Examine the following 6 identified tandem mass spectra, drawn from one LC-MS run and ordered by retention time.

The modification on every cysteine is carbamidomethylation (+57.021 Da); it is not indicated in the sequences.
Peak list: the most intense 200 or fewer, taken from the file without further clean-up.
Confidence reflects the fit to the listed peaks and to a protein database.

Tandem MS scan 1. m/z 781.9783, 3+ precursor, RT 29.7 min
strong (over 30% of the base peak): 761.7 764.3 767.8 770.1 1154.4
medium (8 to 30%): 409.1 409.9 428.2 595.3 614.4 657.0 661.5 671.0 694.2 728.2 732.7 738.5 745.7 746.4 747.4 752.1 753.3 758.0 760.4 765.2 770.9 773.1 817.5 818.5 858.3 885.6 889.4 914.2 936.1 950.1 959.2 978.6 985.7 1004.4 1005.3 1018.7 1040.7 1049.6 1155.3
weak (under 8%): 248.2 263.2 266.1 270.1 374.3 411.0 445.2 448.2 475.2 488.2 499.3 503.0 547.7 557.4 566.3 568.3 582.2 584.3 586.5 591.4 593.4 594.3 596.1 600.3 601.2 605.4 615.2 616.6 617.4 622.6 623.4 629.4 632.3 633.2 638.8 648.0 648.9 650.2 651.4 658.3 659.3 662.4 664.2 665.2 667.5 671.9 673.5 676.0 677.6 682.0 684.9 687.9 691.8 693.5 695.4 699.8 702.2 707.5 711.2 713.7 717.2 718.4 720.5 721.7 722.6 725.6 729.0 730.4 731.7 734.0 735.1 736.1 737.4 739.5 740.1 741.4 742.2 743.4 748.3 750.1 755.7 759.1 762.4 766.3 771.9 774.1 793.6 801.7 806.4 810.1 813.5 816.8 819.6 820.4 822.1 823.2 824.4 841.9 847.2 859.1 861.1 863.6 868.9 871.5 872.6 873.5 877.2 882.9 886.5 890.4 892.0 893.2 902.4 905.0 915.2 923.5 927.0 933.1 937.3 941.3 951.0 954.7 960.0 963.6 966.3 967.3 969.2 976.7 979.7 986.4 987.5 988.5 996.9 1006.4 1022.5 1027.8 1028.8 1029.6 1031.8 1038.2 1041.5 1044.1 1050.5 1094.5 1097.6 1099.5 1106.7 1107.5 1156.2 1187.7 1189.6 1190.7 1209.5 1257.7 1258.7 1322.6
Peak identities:
- y2 +HN, 270.1
- y4 +GT, 428.2
- y5 +A, 499.3
- y6 +T, 600.3
- y7 +C, 760.4
- y8 +E, 889.4
- y9 +D, 1004.4
- y16++, 936.1
- b7, 824.4
- b10++ +CQD, 614.4
- b11++ +I, 671.0
- b12++ +D, 728.2
- b16++, 959.2
- b16-H2O++, 950.1
- b17-H2O++, 978.6
- y8 isotope, 890.4
- y9 isotope, 1005.3
Top candidate: EQSEHNVCQDIDECTAGTHN, 0.99
Calculated mass: 2342.9128 Da

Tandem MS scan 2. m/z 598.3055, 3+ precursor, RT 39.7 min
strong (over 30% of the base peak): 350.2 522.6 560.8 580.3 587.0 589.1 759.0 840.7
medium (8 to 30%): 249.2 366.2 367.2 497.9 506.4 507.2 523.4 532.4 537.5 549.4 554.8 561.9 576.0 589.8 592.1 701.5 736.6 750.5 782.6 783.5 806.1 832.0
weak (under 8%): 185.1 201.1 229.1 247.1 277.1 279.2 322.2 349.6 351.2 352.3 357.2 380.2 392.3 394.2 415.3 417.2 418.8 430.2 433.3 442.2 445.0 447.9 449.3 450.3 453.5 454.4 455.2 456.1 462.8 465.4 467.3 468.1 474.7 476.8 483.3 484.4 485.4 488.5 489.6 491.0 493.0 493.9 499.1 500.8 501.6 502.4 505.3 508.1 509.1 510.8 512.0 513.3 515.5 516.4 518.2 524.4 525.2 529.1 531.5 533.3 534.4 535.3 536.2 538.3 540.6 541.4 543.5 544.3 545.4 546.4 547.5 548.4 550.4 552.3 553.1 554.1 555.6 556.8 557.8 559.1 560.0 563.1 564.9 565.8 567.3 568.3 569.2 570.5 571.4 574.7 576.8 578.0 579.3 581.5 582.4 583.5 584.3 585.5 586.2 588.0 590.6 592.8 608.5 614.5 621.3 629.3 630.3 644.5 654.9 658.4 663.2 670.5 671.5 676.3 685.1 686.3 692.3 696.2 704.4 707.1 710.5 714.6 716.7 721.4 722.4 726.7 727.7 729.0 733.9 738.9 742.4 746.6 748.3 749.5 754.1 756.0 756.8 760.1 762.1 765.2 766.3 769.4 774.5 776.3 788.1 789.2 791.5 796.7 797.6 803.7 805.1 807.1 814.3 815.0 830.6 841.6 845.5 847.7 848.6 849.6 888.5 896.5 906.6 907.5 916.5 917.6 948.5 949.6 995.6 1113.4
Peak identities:
- y2 +RF, 322.2
- y6, 704.4
- y9++ +RPS, 522.6
- y10++ +K, 587.0
- y12++ +NN[Deamidated], 701.5
- y13++ +D, 759.0
- y14++ +Y, 840.7
- y14+++, 560.8
- b2 +IY, 277.1
- b13++, 736.6
- a2, 249.2
- b4 or y13+++, 506.4
Top candidate: IYDNN[Deamidated]KRPSGIPDRF, 0.85 / IYDN[Deamidated]NKRPSGIPDRF, 0.10
Calculated mass: 1791.8904 Da

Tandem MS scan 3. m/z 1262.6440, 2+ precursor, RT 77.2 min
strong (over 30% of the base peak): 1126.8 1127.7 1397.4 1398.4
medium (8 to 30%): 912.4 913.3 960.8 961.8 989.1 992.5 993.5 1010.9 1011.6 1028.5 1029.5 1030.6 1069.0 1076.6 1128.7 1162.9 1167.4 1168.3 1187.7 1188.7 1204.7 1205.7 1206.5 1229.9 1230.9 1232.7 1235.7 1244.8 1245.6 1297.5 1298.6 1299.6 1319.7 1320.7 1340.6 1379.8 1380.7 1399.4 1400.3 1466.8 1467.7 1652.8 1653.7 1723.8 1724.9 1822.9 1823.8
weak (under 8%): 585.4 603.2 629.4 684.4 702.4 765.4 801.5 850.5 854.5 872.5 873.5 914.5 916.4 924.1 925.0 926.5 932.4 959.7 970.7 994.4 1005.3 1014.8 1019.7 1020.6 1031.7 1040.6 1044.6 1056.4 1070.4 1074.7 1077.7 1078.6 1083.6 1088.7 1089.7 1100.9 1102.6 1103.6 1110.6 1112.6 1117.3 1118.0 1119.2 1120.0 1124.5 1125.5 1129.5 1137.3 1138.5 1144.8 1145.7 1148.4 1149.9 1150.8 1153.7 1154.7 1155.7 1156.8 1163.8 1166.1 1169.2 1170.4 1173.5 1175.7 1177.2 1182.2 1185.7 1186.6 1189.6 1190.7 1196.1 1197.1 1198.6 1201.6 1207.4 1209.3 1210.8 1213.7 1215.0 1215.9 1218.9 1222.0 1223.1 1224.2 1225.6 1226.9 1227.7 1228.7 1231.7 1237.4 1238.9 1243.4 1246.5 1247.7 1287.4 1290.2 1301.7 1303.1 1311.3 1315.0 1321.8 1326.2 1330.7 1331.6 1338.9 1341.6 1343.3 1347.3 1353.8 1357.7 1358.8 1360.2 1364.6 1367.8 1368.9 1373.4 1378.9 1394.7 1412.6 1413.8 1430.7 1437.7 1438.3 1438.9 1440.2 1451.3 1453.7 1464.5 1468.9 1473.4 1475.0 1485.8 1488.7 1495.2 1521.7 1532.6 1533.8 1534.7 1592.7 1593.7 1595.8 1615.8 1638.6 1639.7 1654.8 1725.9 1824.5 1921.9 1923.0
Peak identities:
- y5, 629.4
- y8 +SSE, 932.4
- y10 +GS, 1076.6
- y11 +Q, 1204.7
- y12 +D, 1319.7
- y13 +F, 1466.8
- y14 +E, 1595.8
- y15 +G, 1652.8
- y16 +A, 1723.8
- y17 +V, 1822.9
- y19++ +VV, 1010.9
- b6, 603.2
- b7 +V, 702.4
- b8 +V, 801.5
- b9 +A, 872.5
- b16, 1592.7
- y11-H2O, 1186.6
- b6-H2O, 585.4
- b7-H2O, 684.4
- b9-H2O, 854.5
- b14-H2O, 1430.7
- b21++ or y20++, 1069.0
- b12-H2O or y11-NH3, 1187.7
- y10 isotope, 1077.7
- y11 isotope, 1205.7
- y13 isotope, 1467.7
- b16 isotope, 1593.7
- y15 isotope, 1653.7
- y16 isotope, 1724.9
- y17 isotope, 1823.8
Top candidate: VTTSDVVVAGEFDQGSSSEKIQKL, 0.99
Calculated mass: 2523.2704 Da

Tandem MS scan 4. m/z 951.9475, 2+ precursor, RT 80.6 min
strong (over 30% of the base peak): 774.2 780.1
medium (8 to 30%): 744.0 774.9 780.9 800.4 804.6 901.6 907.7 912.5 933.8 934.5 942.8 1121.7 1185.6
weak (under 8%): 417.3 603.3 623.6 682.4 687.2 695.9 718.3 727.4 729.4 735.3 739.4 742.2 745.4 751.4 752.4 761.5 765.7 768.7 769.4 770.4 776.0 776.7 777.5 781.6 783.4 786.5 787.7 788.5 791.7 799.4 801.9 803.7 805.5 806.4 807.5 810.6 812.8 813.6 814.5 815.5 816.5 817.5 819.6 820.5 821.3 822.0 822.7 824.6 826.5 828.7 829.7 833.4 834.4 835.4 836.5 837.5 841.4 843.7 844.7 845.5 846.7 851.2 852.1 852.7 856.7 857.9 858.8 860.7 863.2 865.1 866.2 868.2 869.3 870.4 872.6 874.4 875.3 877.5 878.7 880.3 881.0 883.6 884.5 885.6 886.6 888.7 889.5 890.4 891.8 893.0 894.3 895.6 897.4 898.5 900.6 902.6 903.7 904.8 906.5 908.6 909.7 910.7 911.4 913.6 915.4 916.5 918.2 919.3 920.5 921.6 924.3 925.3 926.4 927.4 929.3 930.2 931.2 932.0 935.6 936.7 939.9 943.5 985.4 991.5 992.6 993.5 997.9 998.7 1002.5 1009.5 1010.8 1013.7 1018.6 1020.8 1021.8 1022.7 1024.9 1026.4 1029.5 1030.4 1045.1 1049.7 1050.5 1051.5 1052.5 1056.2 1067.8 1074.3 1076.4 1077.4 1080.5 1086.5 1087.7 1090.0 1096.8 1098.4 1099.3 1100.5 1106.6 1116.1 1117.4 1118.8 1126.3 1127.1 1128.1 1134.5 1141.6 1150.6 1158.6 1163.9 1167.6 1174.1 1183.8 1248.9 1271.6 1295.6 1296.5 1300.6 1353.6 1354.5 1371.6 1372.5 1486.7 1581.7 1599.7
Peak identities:
- y4, 417.3
- y6 +AD, 603.3
- y7 +D, 718.3
- y10 +QGV, 1002.5
- y11 +R, 1158.6
- b6, 745.4
- b7 +R, 901.6
- b8 +Q, 1029.5
- b9 +G, 1086.5
- b10 +V, 1185.6
- b11 +D, 1300.6
- b12 +A, 1371.6
- b13 +D, 1486.7
- b13++, 744.0
- y8-NH3 or b14++, 800.4
- parent-H2O++, 942.8
- b7 isotope, 902.6
- b9 isotope, 1087.7
- b12 isotope, 1372.5
Top candidate: EMEQNLRQGVDADIN[Deamidated]GL, 0.98
Calculated mass: 1901.8789 Da

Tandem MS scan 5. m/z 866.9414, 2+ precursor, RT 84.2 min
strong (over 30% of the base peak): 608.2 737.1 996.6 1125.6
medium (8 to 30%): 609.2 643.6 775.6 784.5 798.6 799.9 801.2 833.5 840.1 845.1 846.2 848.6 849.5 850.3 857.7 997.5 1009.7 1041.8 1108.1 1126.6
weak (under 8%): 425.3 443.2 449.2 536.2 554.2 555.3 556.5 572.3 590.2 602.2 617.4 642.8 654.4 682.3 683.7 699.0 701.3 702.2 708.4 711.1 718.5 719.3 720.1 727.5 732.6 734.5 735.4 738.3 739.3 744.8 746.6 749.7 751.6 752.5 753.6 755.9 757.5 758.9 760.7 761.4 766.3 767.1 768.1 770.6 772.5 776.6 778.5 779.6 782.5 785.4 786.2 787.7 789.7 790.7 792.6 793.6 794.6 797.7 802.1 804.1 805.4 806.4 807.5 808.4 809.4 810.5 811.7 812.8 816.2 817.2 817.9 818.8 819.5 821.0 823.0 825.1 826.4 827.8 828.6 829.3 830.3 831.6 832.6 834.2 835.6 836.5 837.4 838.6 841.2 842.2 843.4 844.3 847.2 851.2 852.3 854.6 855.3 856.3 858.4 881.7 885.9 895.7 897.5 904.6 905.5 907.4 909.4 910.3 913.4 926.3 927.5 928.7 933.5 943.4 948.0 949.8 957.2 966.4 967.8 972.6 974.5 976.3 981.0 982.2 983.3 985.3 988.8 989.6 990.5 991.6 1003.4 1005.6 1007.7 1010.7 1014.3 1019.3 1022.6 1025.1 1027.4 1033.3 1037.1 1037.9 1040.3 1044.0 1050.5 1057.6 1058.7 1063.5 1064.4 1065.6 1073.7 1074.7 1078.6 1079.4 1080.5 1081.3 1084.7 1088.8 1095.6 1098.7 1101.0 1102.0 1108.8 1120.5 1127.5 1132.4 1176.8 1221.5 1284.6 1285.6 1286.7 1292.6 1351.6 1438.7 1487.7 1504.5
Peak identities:
- y5, 608.2
- y6 +E, 737.1
- y8 +AV, 907.4
- y9 +R, 1063.5
- y10 +G, 1120.5
- y12 +AT, 1292.6
- b8, 826.4
- b9 +A, 897.5
- b10 +V, 996.6
- b11 +E, 1125.6
- b14 +PES, 1438.7
- b15++ +E, 784.5
- a8, 798.6
- y5 isotope, 609.2
- b10 isotope, 997.5
- b11 isotope, 1126.6
Top candidate: VIDIATGRAVEPESEF, 0.99
Calculated mass: 1731.8679 Da

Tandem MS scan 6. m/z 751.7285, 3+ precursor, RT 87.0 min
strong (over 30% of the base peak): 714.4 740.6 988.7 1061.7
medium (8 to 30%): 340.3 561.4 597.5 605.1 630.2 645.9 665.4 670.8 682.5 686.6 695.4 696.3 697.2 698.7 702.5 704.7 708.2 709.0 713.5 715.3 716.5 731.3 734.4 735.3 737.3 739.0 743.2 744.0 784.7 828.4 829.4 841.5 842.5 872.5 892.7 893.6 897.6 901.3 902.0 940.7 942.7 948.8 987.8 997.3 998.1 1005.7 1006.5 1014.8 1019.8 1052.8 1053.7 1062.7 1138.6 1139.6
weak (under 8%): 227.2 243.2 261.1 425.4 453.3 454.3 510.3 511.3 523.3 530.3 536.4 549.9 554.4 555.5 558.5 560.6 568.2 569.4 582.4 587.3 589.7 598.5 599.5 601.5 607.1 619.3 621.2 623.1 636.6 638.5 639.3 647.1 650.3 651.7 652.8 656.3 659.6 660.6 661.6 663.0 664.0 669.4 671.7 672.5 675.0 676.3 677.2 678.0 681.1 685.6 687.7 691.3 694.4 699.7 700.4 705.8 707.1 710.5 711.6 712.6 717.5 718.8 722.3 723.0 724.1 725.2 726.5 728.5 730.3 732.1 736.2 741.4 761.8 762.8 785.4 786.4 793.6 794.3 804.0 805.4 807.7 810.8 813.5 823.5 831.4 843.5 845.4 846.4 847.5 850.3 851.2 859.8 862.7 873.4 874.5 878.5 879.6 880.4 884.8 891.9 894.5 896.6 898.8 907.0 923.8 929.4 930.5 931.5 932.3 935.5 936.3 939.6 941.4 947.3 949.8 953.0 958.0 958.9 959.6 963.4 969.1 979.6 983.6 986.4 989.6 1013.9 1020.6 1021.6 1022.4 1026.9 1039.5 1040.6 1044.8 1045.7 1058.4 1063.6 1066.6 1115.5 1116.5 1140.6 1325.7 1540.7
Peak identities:
- y2 +QN, 261.1
- y6, 714.4
- y7 +N, 828.4
- y8 +T, 929.4
- y9 +E, 1058.4
- y10 +G, 1115.5
- y17++, 901.3
- b2 +II, 227.2
- b3 +L, 340.3
- b4 +L, 453.3
- b5 +T, 554.4
- b6 +D, 669.4
- b7 +G, 726.5
- b8 +D, 841.5
- b10 +PT, 1039.5
- b11 +V, 1138.6
- b14++ +GET, 713.5
- b18++, 940.7
- b19++ +I, 997.3
- y6-H2O, 696.3
- y6 isotope, 715.3
Top candidate: IILLTDGDPTVGETNPRSIQN, 0.99
Calculated mass: 2252.1648 Da

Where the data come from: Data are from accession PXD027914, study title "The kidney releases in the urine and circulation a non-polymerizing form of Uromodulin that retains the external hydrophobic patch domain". Source species: Homo sapiens. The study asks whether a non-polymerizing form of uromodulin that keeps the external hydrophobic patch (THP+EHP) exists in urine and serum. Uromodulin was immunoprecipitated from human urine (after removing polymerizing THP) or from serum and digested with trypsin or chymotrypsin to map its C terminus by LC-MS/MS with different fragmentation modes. Enzymatic digestion was performed using chymotrypsin. The fragmentation method was CID. Fragment tolerance: 0.5 m/z.